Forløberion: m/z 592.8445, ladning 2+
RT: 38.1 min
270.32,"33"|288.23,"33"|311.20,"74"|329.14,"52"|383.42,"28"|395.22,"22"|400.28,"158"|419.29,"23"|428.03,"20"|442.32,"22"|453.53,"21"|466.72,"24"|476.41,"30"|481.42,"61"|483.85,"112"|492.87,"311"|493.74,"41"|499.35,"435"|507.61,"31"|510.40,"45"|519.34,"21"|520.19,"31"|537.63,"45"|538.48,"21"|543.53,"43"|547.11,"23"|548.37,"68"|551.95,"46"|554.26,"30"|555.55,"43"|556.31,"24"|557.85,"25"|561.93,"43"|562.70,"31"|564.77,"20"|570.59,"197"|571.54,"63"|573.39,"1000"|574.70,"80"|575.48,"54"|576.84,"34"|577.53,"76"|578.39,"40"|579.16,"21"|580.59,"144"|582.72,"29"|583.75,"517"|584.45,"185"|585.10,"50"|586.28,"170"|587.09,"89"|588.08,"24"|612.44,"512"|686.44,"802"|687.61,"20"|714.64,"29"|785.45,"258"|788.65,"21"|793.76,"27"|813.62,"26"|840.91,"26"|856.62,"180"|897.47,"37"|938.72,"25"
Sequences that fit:
- VTQAVLPGMLR (firm)
Mods: none
Calculated mass: 1183.6747 Da
Precursor error: -0.2 ppm
Explained intensity: 66%
Observed mass: 1183.674 Da
Labelled peaks: y2 = 288.23, y3 = 419.29, y4 = 476.41, y5 = 573.39, y6 = 686.44, y7 = 785.45, y8 = 856.62, y9 2+ = 492.87, b3 = 329.14, b4 = 400.28, b5 = 499.35, b6 = 612.44, b9 = 897.47, b3-H2O = 311.20, b5-H2O = 481.42, prec-H2O 2+ = 583.75, y6 isotope = 687.61

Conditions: Sample details: organism: Glycine max (soybean). The digesting enzyme was trypsin. MS used: LTQ Orbitrap. Fragments were measured at unit resolution, so match them within 0.5 m/z.